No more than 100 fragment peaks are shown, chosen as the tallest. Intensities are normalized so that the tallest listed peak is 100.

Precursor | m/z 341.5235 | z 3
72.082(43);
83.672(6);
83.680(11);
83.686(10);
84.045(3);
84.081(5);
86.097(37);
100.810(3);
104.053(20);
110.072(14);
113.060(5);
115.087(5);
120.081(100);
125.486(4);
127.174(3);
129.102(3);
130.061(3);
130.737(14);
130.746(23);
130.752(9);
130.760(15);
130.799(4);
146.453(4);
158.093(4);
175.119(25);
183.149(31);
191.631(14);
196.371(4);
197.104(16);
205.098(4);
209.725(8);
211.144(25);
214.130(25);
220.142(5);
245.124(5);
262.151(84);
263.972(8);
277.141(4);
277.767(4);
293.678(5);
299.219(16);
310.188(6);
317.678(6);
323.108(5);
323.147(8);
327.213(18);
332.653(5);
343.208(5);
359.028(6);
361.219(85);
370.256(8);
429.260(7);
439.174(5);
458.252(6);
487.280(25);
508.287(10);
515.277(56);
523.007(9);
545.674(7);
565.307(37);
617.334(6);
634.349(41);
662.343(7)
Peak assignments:
imm(F): 120.081
y3: 361.219
y2: 262.151
b5: 515.277
imm(V): 72.082
a6: 634.349
imm(L/I): 86.097
y5: 565.307
y1: 175.119
a5: 487.280
b2: 214.130
imm(M): 104.053
b3: 327.213
b2-NH3: 197.104
a3: 299.219
y4: 508.287
b6: 662.343
b4: 458.252
b3-NH3: 310.188
y3-H2O: 343.208
y2-NH3: 245.124
internal GF: 205.098
y1-NH3: 158.093
Rank 1: GRIMGFVSR
Probability correct: 99%
Bond coverage: 7 of 8 | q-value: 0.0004 | Protein match: Signal transducer and activator of transcription 2 (STAT2, P52630) | Order taken from the database: G1-R2

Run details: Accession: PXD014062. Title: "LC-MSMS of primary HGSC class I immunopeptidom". The sample analysed here came from Homo sapiens. Sample details: material: ovarian tumor tissue; clinical group: high-grade serous ovarian carcinoma; extract: MHC class I immunoprecipitated peptides (W6/32). No protease digestion was performed before the peptides were measured. Data acquired on Q Exactive HF.